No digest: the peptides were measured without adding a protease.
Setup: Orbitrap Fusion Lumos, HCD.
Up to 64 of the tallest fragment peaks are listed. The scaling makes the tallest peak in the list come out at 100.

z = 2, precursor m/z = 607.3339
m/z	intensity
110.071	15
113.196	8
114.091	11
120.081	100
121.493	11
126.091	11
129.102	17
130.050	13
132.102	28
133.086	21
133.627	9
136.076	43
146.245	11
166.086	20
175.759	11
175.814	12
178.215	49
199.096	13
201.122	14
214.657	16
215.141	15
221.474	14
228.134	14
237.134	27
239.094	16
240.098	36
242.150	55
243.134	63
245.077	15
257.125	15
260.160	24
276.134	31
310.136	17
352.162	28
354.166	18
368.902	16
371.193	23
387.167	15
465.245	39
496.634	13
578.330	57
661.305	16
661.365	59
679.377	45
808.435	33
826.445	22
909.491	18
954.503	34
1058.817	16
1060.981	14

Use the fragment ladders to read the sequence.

A precursor at m/z 607.3339 with charge 2+ means a neutral mass of 1212.653 Da.

Beginning at a proton (1.007), read the b ions from the N-terminus:
b2 237.134: +236.127 = possibly H + V (order not shown)
b3 352.162: +115.028 = D
b4 465.245: +113.083 = L/I
b5 578.330: +113.085 = L/I
b6 679.377: +101.047 = T
b7 826.445: +147.068 = F
b8 954.503: +128.058 = Q
Last b ion to whole peptide (MH+, less water): 241.15 = possibly L/I + Q (order not shown)

Together the steps give [236.127 Da]DLLTFQ[241.15 Da], with each open stretch written as its mass. L stands for leucine or isoleucine, which have the same mass.

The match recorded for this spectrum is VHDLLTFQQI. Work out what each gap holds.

VH accounts for the 236.127 gap (calc. 236.127).
QI accounts for the 241.15 gap (calc. 241.143).
The peptide's calculated mass is 1212.650 Da.

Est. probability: 99%
Peaks accounted for: 110.071 is imm. H; 114.091 is y1-H2O; 120.081 is imm. F; 132.102 is y1; 215.141 is internal-LT; 237.134 is b2; 242.150 is y2-H2O; 243.134 is y2-NH3; 257.125 is internal-QQ; 260.160 is y2; 276.134 is internal-FQ; 352.162 is b3; 371.193 is y3-NH3; 465.245 is b4; 578.330 is b5; 661.365 is b6-H2O; 679.377 is b6; 808.435 is b7-H2O; 826.445 is b7; 954.503 is b8